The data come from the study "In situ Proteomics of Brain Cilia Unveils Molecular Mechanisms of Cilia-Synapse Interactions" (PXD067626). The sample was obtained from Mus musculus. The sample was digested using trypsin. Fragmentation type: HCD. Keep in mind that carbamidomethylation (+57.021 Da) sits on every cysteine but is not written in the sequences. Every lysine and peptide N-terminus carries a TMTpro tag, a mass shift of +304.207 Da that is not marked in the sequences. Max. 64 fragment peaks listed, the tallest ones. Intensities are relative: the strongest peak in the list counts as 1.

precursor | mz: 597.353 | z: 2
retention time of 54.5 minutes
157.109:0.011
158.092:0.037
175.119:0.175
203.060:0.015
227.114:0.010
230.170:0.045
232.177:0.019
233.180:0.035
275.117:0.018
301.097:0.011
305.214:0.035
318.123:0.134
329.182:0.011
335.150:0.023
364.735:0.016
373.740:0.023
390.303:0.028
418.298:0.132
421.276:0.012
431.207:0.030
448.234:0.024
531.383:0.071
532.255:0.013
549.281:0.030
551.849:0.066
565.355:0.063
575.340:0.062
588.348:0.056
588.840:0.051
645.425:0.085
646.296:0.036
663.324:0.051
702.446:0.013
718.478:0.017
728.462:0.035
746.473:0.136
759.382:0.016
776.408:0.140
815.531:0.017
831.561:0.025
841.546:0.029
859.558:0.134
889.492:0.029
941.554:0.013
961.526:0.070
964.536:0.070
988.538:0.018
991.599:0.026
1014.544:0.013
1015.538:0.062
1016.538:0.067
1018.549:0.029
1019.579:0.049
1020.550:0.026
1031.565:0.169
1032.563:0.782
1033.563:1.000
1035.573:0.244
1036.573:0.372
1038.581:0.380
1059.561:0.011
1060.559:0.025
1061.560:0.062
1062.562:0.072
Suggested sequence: LLNTLCR - 50%; alternatively ILNTLCR - 50%
Peak annotations (top candidate):
y1-H2O: 157.109
y1-NH3: 158.092
y1: 175.119
cleaved tag: 305.214
y2-NH3: 318.123
internal-LNT: 329.182
y2: 335.150
a1: 390.303
b1: 418.298
y3-NH3: 431.207
y3: 448.234
b2: 531.383
y4-NH3: 532.255
y4: 549.281
parent-H2O^2+: 588.348
parent-NH3^2+: 588.840
b3: 645.425
y5-NH3: 646.296
y5: 663.324
a4: 718.478
b4-H2O: 728.462
b4: 746.473
y6-NH3: 759.382
y6: 776.408
a5: 831.561
b5-H2O: 841.546
b5: 859.558
a6: 991.599
b6: 1019.579